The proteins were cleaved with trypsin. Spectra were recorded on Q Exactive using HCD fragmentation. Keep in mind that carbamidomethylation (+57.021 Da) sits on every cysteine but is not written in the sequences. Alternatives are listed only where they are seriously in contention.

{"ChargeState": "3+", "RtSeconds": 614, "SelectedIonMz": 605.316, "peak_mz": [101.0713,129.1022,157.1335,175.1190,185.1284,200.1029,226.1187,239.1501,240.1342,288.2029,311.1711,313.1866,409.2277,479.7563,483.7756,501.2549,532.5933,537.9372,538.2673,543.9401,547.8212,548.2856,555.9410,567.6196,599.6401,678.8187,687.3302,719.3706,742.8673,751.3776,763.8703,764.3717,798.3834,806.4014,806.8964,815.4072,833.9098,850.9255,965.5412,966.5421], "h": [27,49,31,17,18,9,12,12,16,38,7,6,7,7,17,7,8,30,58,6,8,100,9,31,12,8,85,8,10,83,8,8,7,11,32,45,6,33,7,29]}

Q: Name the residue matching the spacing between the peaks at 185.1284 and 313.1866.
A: The distance between the peaks is 128.0582, which fits the residue mass of glutamine (Q), 128.0586.

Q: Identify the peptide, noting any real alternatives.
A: LAQKYDHQREQELR (prob. 99%)

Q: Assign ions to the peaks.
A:
y1+ 175.1190
y2+ 288.2029
y7++ 479.7563
y8++ 548.2856
y10++ 687.3302
y11++ 751.3776
y11+++ 501.2549
y12++ 815.4072
y12+++ 543.9401
y13++ 850.9255
y13+++ 567.6196
b2+ 185.1284
b3+ 313.1866
b6+ 719.3706
b12++ 763.8703
y10-NH3++ 678.8187
y11-NH3++ 742.8673
y12-H2O++ 806.4014
y12-NH3++ 806.8964
a2+ 157.1335
p-NH3+++ 599.6401
int. AQ 200.1029
immonium Q 101.0713
b12++ isotope 764.3717